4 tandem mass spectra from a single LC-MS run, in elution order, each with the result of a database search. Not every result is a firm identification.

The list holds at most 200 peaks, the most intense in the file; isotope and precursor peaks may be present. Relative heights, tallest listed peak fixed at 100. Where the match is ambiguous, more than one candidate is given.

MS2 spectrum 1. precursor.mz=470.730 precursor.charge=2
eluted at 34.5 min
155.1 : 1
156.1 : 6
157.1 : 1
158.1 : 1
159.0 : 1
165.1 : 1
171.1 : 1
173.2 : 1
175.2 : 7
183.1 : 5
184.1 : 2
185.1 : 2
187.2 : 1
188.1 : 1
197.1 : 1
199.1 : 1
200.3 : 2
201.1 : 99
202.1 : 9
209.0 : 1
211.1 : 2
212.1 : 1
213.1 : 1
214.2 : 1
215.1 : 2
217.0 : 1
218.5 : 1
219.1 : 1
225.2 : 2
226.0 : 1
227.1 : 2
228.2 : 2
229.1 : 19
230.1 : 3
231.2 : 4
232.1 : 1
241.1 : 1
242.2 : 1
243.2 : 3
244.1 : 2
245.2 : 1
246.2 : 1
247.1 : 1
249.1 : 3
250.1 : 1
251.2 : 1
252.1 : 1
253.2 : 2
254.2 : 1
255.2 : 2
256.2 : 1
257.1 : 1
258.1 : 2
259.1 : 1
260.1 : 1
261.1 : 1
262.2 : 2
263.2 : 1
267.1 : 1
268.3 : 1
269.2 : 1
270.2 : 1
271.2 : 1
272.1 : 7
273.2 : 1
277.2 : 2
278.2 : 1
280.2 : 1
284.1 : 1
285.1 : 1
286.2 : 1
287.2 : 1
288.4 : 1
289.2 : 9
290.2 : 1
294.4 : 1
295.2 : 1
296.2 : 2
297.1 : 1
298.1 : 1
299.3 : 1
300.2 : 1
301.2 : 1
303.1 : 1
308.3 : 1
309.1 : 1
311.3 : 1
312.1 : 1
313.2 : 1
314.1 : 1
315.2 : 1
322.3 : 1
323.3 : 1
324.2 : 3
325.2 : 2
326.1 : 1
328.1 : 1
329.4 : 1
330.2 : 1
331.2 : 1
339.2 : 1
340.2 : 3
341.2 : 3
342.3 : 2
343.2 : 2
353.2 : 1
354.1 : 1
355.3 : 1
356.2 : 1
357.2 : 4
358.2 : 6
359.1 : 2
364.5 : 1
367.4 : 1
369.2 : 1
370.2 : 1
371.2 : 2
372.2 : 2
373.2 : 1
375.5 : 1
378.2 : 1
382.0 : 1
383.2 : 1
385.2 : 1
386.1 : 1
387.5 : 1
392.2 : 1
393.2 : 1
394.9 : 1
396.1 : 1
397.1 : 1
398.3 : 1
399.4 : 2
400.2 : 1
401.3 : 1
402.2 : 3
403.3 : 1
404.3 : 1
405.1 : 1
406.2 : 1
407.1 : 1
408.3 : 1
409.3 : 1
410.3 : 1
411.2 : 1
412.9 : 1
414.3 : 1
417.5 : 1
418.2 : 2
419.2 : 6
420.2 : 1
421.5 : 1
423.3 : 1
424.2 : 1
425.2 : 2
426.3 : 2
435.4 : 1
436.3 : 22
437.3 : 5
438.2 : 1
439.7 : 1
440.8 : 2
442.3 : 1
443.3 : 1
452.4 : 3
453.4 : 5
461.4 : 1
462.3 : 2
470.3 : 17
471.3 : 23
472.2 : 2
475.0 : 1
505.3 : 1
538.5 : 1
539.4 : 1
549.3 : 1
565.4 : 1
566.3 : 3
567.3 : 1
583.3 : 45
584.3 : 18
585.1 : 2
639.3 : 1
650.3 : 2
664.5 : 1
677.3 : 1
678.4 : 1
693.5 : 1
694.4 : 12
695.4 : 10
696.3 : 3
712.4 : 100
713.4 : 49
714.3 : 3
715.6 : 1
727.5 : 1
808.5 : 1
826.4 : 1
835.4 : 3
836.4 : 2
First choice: DIEFFNR
Posterior probability: 0.80
Competing matches: none of these (prob. 0.20)
Ions assigned: 175.2: y1, 201.1: a2, 211.1: b2-H2O, 229.1: b2, 272.1: y2-NH3, 289.2: y2, 340.2: b3-H2O, 358.2: b3, 359.1: b3 iso1, 418.2: y3-H2O, 419.2: y3-NH3, 420.2: y3-NH3 iso1, 436.3: y3, 437.3: y3 iso1, 566.3: y4-NH3, 567.3: y4-NH3 iso1, 583.3: y4, 584.3: y4 iso1, 694.4: y5-H2O, 712.4: y5, 713.4: y5 iso1

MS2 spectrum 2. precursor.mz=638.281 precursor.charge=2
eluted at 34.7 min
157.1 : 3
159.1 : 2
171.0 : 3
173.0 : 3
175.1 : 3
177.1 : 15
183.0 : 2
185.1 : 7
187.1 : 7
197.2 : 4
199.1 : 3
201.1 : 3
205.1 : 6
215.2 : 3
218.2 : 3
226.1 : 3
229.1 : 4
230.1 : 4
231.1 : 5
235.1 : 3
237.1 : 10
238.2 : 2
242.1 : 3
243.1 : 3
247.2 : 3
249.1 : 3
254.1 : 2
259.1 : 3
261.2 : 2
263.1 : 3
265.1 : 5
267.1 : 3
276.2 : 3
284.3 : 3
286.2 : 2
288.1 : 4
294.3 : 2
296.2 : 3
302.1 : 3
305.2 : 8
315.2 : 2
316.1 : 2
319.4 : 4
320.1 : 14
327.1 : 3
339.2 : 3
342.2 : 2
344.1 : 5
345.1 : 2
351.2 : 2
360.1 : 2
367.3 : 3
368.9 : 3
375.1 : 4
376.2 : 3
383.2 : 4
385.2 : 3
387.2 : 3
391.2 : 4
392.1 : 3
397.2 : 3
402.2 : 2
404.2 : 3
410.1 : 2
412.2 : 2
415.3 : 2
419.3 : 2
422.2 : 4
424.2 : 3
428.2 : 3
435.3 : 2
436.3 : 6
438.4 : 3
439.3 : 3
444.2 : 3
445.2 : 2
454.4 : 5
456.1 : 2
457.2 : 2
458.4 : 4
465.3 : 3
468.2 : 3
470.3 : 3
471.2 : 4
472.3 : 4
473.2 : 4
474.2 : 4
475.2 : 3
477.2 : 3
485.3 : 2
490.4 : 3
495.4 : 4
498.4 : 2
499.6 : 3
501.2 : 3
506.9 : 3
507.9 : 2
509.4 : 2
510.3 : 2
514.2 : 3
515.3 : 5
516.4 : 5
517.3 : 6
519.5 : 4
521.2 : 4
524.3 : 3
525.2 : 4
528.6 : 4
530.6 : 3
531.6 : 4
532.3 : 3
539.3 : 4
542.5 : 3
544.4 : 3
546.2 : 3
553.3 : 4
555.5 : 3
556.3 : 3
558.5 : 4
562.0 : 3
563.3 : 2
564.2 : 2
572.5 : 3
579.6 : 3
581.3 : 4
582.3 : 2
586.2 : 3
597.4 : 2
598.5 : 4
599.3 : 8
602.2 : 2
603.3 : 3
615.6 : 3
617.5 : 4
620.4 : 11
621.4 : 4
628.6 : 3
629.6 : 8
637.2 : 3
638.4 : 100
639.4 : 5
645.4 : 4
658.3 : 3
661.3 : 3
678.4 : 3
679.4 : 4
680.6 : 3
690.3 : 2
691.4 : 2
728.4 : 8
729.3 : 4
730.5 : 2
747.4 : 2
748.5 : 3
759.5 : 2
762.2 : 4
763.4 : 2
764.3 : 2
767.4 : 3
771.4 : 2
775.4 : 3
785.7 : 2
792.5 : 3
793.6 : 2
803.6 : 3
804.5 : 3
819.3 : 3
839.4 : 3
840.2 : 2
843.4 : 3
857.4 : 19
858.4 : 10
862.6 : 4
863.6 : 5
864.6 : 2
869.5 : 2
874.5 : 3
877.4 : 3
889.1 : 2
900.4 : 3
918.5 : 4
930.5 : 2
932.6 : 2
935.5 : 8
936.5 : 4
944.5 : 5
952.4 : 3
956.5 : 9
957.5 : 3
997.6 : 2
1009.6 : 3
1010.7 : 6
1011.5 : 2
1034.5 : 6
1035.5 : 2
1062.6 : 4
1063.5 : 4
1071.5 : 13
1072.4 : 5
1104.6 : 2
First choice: GFDVEEYMSAK
Posterior probability: 0.98
Competing matches: n/a
Ions assigned: 177.1: a2, 187.1: b2-H2O, 205.1: b2, 218.2: y2, 302.1: b3-H2O, 305.2: y3, 320.1: b3, 391.2: a4, 436.3: y4, 599.3: y5, 629.6: parent-H2O(2+), 728.4: y6, 729.3: y6 iso1, 857.4: y7, 858.4: y7 iso1, 956.5: y8, 957.5: y8 iso1, 1071.5: y9, 1072.4: y9 iso1

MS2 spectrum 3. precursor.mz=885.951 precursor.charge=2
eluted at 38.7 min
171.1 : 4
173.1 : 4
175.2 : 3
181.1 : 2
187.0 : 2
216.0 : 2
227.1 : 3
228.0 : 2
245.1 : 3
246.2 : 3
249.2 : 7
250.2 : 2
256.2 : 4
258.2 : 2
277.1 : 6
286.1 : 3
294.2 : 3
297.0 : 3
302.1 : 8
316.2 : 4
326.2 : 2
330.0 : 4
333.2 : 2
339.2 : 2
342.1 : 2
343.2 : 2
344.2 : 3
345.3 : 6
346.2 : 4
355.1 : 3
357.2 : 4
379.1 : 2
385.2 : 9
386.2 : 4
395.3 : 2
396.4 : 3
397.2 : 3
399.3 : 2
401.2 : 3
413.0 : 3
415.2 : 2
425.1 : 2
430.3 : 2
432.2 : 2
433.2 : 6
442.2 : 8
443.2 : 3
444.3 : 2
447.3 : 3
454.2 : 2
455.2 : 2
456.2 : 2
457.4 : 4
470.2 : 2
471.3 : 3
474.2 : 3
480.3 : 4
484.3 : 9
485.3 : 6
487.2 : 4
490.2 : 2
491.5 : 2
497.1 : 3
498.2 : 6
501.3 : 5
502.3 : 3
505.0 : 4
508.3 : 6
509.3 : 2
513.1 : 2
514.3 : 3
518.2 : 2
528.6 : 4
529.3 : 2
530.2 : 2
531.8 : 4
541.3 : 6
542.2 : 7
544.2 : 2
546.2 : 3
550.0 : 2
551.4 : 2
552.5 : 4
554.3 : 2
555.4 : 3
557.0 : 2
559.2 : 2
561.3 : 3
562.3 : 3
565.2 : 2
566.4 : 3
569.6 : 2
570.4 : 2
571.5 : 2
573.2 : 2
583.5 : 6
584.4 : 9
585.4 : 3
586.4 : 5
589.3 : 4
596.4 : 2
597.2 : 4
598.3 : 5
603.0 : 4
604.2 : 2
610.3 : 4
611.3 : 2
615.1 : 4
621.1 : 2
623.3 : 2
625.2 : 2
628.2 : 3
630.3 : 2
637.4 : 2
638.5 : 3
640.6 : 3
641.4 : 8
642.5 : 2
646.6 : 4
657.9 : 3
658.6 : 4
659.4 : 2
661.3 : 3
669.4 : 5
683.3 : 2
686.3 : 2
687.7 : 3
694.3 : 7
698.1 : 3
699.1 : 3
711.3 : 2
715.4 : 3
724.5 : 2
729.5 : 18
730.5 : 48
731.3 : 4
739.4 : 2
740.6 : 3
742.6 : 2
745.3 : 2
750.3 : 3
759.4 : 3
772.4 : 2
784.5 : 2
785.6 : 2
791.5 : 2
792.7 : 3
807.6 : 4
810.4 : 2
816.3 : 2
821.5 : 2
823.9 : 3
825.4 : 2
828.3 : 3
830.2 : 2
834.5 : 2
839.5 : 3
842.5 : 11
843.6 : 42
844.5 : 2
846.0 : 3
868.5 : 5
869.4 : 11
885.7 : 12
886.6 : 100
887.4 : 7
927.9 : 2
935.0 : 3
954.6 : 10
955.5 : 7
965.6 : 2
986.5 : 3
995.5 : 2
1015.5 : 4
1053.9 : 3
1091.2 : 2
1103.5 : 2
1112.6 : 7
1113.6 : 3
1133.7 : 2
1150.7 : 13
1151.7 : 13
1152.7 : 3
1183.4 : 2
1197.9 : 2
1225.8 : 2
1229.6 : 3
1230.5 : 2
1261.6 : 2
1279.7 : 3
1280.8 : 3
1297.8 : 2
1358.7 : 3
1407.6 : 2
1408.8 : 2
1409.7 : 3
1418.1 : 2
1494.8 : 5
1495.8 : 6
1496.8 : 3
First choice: IYSGAEPVFIEGDVFK
Posterior probability: 0.90
Competing matches: n/a
Ions assigned: 249.2: a2, 277.1: b2, 294.2: y2, 474.2: b5-H2O, 508.3: y4, 509.3: y4 iso1, 694.3: y6, 807.6: y7, 954.6: y8, 955.5: y8 iso1, 1150.7: y10, 1279.7: y11, 1494.8: y14

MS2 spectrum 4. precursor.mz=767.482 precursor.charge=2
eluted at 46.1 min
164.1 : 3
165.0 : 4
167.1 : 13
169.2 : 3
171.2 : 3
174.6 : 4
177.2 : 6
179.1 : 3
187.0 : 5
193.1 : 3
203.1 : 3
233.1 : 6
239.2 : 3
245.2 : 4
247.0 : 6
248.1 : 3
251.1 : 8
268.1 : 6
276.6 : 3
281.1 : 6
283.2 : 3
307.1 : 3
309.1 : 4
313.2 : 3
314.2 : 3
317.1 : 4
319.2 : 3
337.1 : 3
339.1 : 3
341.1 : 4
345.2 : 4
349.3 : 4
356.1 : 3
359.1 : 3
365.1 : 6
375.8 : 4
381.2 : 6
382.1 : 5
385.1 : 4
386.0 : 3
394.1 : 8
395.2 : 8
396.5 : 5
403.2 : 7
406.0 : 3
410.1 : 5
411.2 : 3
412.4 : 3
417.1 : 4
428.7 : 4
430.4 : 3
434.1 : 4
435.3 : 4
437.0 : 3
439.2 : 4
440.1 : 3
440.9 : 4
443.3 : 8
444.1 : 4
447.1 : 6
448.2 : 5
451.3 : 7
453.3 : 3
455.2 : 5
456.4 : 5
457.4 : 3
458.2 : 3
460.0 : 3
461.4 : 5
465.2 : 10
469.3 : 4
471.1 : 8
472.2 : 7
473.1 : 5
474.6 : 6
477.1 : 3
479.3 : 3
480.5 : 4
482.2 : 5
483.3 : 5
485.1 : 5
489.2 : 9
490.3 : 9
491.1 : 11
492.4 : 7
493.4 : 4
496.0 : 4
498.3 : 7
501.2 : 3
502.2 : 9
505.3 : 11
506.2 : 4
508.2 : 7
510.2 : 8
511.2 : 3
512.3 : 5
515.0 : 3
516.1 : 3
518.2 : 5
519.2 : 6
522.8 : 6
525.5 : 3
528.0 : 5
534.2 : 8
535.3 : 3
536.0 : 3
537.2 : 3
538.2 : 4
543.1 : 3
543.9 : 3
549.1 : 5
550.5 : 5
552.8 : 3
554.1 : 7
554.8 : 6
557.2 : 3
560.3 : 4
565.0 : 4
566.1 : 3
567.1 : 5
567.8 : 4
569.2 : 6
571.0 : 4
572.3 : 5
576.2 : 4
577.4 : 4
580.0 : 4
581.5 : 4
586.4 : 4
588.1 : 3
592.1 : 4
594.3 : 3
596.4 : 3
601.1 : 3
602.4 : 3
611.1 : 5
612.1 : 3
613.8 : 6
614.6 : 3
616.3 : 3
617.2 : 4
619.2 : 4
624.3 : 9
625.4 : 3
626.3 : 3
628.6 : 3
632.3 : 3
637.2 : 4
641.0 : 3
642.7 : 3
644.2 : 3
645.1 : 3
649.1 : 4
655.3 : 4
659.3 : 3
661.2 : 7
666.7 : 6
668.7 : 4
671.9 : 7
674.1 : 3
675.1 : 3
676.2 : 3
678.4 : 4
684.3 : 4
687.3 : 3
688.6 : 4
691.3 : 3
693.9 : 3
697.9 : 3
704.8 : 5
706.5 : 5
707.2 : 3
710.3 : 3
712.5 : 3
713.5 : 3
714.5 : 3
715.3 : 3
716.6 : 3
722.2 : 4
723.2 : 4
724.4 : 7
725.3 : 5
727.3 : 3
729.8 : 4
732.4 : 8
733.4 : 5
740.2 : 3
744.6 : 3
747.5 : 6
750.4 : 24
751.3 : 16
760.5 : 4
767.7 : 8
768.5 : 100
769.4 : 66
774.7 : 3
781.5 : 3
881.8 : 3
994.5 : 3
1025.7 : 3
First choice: unassigned

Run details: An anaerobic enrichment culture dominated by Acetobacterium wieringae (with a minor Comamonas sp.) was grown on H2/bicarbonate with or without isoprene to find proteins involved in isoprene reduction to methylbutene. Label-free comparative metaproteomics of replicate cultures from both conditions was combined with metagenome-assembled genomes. Protease used: trypsin. Instrument: Orbitrap Fusion Lumos; fragmentation: HCD. Fragments were measured at unit resolution, so match them within 0.5 m/z.